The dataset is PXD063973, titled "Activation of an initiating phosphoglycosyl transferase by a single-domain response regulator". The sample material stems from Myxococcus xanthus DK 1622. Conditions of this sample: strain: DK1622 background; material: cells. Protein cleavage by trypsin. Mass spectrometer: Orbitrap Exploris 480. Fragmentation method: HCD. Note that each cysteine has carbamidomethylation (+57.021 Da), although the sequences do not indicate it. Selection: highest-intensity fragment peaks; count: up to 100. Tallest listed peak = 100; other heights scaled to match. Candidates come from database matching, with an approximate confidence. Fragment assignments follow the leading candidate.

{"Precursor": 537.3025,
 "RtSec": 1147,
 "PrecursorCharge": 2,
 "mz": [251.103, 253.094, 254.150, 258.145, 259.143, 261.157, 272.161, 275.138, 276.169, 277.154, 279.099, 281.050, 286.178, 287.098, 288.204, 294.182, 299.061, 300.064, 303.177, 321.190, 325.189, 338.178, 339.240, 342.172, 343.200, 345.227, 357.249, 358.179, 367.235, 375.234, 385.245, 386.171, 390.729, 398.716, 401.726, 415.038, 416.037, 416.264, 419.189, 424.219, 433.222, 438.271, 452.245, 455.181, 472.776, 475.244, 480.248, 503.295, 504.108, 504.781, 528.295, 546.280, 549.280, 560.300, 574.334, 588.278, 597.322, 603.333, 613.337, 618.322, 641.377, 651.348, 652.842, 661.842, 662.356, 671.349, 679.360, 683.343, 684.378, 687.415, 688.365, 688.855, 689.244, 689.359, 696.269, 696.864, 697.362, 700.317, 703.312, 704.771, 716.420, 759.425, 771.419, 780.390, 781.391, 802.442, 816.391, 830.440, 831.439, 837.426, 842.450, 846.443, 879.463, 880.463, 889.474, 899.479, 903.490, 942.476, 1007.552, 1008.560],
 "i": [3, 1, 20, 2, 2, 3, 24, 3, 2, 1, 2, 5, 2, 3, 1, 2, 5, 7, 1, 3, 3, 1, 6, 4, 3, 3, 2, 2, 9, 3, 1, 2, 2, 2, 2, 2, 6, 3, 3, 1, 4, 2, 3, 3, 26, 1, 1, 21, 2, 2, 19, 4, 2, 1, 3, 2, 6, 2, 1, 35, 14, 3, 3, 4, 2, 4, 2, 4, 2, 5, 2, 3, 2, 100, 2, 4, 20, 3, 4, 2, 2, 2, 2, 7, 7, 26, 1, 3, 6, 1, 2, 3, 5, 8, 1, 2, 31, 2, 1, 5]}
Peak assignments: 345.227: y3, 416.264: y4, 503.295: y5, 618.322: y6, 689.359: y7, 802.442: y8, 401.726: y8²⁺, 903.490: y9, 452.245: y9²⁺, 272.161: b3, 385.245: b4, 899.479: b10, 671.349: y7-H2O, 254.150: b3-H2O, 367.235: b4-H2O, 438.271: b5-H2O, 357.249: a4, 528.295: parent-H2O²⁺, 258.145: internal SAV
Suggested sequence: GITIADSAVAR, almost certain, 99%
Calculated monoisotopic mass: 1072.5877 Da | Mass error: +2.6 ppm | Explained intensity: 52% | Bonds covered: 8 of 10 | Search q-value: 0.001 | Protein match: Iron-sulfur cluster assembly accessory protein (MXAN_5003, Q1D2G4) | Position in protein: 7-17 | Species: Myxococcus xanthus | Observed mass: 1072.590 Da | Stretches of unproven order: G1-I2, V9-A10
Probable second peptide in the scan: TLAEGQKVEFEVTR/3 at m/z 536.29, with 276.169: y2, 286.178: b3, 375.234: y3, 651.348: y5, 780.390: y6, 879.463: y7, 1007.552: y8